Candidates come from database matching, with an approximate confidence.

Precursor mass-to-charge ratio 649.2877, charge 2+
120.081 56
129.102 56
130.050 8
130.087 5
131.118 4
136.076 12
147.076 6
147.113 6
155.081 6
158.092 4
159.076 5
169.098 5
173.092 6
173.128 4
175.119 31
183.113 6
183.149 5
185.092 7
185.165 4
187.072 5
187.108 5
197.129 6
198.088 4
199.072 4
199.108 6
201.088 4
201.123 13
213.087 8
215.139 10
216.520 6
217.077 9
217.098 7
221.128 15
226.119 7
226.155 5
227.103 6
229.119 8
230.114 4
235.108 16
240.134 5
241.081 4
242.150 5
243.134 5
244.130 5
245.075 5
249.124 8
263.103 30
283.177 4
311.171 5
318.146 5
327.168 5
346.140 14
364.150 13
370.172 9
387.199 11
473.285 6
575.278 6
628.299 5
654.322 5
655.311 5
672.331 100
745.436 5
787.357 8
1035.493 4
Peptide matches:
1. FDTFDPSTPDR (firm)
Molecular formula: C57H80N14O21; Error: -1.1 ppm; Matched intensity: 52%; Bond coverage: 7 of 10; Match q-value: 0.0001; Termini: one end was not made by the enzyme
Annotated peaks: [(120.081, "immonium F"), (158.092, "y1-17"), (175.119, "y1"), (185.092, "int PS"), (199.108, "int TP"), (213.087, "int DP"), (221.128, "int TF-28"), (235.108, "a2"), (249.124, "int TF"), (263.103, "b2"), (346.140, "b3-18"), (364.150, "b3"), (370.172, "y3-17"), (387.199, "y3"), (575.278, "y5"), (654.322, "y6-18"), (672.331, "y6"), (787.357, "y7")]

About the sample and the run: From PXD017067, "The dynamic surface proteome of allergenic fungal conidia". Sample details: organism: Alternaria alternata; material: resting conidia. The digest was prepared with trypsin. MS/MS acquired on Q Exactive.